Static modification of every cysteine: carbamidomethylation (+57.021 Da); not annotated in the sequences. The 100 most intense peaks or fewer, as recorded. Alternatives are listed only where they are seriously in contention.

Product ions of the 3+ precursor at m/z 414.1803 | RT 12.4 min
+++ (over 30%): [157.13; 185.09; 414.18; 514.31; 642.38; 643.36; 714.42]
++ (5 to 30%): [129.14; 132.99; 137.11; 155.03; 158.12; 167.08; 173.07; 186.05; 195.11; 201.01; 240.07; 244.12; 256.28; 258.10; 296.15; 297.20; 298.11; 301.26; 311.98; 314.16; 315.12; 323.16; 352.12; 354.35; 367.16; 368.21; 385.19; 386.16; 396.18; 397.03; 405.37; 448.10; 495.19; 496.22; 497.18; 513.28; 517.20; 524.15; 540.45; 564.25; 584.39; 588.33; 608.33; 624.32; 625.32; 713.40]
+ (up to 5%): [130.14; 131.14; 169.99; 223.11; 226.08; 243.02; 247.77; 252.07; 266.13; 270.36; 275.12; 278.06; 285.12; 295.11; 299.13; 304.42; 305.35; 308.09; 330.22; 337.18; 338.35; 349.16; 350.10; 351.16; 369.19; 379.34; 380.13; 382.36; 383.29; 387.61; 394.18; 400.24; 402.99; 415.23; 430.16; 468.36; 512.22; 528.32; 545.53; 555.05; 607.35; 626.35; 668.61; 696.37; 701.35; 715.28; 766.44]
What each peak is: 155.03 (y1); 315.12 (y2); 430.16 (y3); 517.20 (y4); 588.33 (y5); 701.35 (y6); 275.12 (b3); 137.11 (y1-H2O); 385.19 (b5-H2O)
Matches:
#1 CGGAGHIASDCK[Label:13C(6)15N(2)]: probable
Elemental formula: C41[13C]6H77N15[15N]2O18S2
Calculated mass: 1239.5216 Da
Precursor mass error: -2.0 ppm
Cleavages seen: 7 of 11
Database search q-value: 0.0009
Organism: Homo sapiens
Residues whose order the peaks leave open: C1-G3, A4-H6

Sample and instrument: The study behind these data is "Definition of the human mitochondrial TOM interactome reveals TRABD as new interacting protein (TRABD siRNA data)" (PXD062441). Sample from Homo sapiens. Sample conditions: strain: HEK293 Flp-In T-REx; material: whole cell lysate; medium: SILAC DMEM high glucose with 10% dialyzed FBS; time: 72 h after siRNA transfection; silac mix: TRABD siRNA versus non-targeting siRNA. The protease here was trypsin. The instrument in this experiment was Orbitrap Ascend; ions were fragmented by HCD. Expect fragment mass errors of up to 0.5 m/z.